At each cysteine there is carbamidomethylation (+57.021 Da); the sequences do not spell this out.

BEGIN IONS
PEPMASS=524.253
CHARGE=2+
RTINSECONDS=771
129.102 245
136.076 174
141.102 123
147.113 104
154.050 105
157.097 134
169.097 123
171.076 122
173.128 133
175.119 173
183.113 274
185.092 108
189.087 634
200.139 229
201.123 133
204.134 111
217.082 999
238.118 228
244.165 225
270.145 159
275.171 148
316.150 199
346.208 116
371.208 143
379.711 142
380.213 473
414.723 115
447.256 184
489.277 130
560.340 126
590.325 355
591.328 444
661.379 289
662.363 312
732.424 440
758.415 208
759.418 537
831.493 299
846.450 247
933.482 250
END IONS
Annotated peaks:
147.113: y1 +K
129.102: y1-H2O
200.139: a2
Putative peptide: NLEDSIDNK
Match confidence: 0.60
Observed mass: 1046.491 Da

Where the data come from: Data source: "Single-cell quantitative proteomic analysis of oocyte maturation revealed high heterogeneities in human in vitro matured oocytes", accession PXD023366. Source organism: Homo sapiens. Sample conditions: material: oocyte (single cell); time: metaphase II; treatment: in vitro maturation. Protein cleavage by trypsin. Setup: Q Exactive HF, HCD.